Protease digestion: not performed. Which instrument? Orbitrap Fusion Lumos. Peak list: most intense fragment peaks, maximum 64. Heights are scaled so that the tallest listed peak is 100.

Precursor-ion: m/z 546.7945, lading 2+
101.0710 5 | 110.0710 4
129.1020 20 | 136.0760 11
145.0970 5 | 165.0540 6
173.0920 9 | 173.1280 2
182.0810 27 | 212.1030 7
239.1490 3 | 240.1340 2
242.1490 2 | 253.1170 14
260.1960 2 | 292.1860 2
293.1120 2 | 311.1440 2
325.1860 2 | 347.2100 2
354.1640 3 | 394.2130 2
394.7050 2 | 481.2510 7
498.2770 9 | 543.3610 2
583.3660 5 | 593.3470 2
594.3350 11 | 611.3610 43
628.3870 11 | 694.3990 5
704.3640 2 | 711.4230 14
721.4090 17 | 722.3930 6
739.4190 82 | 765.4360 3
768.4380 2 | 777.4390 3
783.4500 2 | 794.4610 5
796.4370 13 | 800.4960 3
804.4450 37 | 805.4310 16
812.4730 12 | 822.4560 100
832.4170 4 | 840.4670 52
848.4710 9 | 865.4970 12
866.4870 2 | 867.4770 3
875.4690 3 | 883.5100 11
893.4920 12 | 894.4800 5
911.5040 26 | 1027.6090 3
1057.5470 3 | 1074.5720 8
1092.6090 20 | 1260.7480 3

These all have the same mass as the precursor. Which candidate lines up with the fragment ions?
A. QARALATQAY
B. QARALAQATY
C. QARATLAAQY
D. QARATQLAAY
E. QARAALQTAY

E
Matched b and y ion counts: 6 for A, 6 for B, 4 for C, 5 for D and 8 for E.

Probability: 99%
Fragment matches: 101.0710 -> a1, 136.0760 -> Y immonium, 145.0970 -> int TA-CO, 173.0920 -> int TA, 182.0810 -> y1, 242.1490 -> int LQ, 253.1170 -> y2, 354.1640 -> y3, 481.2510 -> b5-NH3, 498.2770 -> b5, 583.3660 -> a6, 593.3470 -> b6-H2O, 594.3350 -> b6-NH3, 611.3610 -> b6, 711.4230 -> a7, 721.4090 -> b7-H2O, 722.3930 -> b7-NH3, 739.4190 -> b7, 812.4730 -> a8, 822.4560 -> b8-H2O, 840.4670 -> b8, 875.4690 -> y8-H2O, 883.5100 -> a9, 894.4800 -> b9-NH3, 911.5040 -> b9